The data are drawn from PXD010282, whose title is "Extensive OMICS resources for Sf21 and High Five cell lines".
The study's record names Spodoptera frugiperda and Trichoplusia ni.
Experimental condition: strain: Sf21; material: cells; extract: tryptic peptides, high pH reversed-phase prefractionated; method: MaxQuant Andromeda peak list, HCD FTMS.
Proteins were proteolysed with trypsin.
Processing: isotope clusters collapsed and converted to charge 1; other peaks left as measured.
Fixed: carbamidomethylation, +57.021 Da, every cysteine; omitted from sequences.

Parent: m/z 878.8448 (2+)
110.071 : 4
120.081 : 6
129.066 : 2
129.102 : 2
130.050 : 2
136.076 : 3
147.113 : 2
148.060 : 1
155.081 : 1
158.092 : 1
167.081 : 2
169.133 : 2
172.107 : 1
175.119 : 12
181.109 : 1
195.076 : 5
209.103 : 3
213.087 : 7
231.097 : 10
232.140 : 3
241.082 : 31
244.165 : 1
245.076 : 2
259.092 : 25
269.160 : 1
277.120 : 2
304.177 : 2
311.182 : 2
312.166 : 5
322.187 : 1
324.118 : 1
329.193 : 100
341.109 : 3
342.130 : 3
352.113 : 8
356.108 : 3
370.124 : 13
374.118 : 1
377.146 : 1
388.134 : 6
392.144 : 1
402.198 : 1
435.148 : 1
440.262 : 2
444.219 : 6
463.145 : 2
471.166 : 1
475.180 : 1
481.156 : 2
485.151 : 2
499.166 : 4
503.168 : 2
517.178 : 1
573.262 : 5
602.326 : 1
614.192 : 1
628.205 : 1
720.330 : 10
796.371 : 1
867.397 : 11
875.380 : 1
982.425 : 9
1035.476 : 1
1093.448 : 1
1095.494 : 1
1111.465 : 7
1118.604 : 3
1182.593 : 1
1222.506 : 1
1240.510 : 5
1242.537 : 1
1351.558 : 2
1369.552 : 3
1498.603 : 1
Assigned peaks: 175.119 y1, 232.140 y2, 329.193 y3, 444.219 y4, 573.262 y5, 720.330 y6, 867.397 y7, 982.425 y8, 1111.465 y9, 1240.510 y10, 1369.552 y11, 1498.603 y12, 259.092 b2, 388.134 b3, 517.178 b4, 158.092 y1-NH3, 311.182 y3-H2O, 312.166 y3-NH3, 1093.448 y9-H2O, 1222.506 y10-H2O, 241.082 b2-H2O, 370.124 b3-H2O, 499.166 b4-H2O, 628.205 b5-H2O, 231.097 a2, 155.081 PG internal, 213.087 DP internal, 245.076 ED internal, 277.120 FE internal, 324.118 EDP-H2O internal, 342.130 EDP internal, 356.108 EED-H2O internal, 374.118 EED internal, 392.144 EDF internal, 120.081 immonium F
Suggested sequence: EEEEEEDFFEDPGR
Estimated confidence: firm, 99%
Alternatives: none in contention
Modifications: none | Formula: C74H101N17O33 | Calculated monoisotopic mass: 1755.6748 Da | Matched intensity: 80% | Bonds covered: 12 of 13 | Neutral mass: 1755.675 Da | Residues the ladder does not order: none